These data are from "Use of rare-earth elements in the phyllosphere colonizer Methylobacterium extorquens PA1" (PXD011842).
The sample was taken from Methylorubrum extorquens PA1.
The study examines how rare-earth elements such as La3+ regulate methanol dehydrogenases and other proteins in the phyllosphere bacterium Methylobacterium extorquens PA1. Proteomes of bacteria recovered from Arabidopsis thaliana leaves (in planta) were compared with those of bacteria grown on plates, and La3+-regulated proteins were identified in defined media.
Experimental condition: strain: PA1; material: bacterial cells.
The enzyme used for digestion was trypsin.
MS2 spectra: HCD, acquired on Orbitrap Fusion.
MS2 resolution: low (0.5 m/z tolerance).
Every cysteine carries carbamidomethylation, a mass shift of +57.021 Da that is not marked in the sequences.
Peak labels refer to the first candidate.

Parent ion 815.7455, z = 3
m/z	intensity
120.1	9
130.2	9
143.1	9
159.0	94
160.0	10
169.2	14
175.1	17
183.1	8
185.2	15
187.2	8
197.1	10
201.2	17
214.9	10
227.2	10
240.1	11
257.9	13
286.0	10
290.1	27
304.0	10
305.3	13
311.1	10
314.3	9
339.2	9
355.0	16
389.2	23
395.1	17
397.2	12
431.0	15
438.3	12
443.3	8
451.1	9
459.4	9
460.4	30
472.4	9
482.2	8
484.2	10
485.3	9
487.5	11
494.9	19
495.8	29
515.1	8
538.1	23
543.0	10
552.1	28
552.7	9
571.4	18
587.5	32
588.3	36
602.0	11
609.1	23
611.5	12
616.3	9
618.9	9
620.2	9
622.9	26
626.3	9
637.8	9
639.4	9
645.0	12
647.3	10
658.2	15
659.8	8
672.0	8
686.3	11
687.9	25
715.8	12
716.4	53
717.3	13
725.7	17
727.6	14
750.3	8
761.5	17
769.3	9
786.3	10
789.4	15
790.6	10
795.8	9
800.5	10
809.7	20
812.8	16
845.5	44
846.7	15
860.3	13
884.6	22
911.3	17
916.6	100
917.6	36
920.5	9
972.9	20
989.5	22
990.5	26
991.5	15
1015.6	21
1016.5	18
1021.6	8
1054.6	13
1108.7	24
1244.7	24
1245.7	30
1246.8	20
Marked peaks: 175.1 (y1), 290.1 (y2), 389.2 (y3), 460.4 (y4), 588.3 (y5), 716.4 (y6), 845.5 (y7), 916.6 (y8), 1015.6 (y9), 789.4 (b7), 860.3 (b8), 431.0 (b8++), 989.5 (b9), 552.1 (b10++), 587.5 (b11++), 1244.7 (b12), 622.9 (b12++), 120.1 (imm. F), 159.0 (imm. W), 717.3 (y6 13C), 790.6 (b7 13C), 846.7 (y7 13C), 917.6 (y8 13C)
Match: RDFAEGLAELAAWVAEQQAVDR
Probability correct: 0.99
Molecular formula: C107H165N31O35
Mass error: +2.5 ppm
Share of listed intensity explained: 41%
Bond coverage: 15 of 21
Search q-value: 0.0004
Observed mass: 2444.215 Da